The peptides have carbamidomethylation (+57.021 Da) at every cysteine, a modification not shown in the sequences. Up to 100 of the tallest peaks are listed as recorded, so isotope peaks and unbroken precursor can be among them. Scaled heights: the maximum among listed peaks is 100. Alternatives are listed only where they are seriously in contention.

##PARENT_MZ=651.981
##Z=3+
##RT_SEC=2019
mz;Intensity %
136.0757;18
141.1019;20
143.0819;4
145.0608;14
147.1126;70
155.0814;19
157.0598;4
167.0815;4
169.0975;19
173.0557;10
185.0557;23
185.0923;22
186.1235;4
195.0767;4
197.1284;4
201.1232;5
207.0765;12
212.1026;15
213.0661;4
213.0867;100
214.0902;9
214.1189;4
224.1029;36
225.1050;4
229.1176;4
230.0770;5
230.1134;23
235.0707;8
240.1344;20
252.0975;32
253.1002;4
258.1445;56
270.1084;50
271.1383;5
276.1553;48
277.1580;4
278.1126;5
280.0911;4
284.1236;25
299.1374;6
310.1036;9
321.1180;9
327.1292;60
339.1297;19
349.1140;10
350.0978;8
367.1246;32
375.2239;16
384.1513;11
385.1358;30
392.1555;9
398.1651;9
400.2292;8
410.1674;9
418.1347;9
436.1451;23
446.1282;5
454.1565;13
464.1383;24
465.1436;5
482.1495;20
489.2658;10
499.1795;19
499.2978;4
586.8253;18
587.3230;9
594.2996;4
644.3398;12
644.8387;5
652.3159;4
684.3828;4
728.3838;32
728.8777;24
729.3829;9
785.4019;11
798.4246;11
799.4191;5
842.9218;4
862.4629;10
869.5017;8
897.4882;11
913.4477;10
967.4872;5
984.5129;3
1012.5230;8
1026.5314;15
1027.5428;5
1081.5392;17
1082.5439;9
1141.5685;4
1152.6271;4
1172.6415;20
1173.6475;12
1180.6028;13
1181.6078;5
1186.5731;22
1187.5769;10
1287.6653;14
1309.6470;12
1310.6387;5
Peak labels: 147.1126: y1; 276.1553: y2; 375.2239: y3; 489.2658: y4; 862.4629: y7; 1172.6415: y10; 586.8253: y10++; 1287.6653: y11; 644.3398: y11++; 728.3838: y13++; 785.4019: y14++; 842.9218: y15++; 173.0557: b2; 270.1084: b3; 385.1358: b4; 499.1795: b5; 258.1445: y2-H2O; 252.0975: b3-H2O; 367.1246: b4-H2O; 482.1495: b5-NH3; 145.0608: a2; 284.1236: int PAN(deam); 327.1292: int PDN; 384.1513: int GPDN; 398.1651: int DNPA; 587.3230: int PLYNV; 594.2996: int PAN(deam)GPR; 136.0757: imm Y; 253.1002: b3-H2O M+1; 277.1580: y2 M+1; 644.8387: y11++ M+1; 1173.6475: y10 M+1
Peptide matches:
* DGPDNPAN(deam)GPRPLYNVEK	0.99
Modified residues: deamidation on N8; Monoisotopic mass: 1952.9228 Da; Explained intensity: 47%; Cleavages seen: 11 of 17; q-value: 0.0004; Species: Escherichia coli; Stretches of unproven order: D1-G2, P6-A7, G9-R11, P12-Y14

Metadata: The sample derives from Escherichia coli. Experimental condition: run type: fraction series; material: cells; pool: peptides of all growth temperatures (37°C and 42°C); extract: high pH reversed-phase peptide fraction. The proteins underwent trypsin digestion. The mass spectrometer was Q Exactive.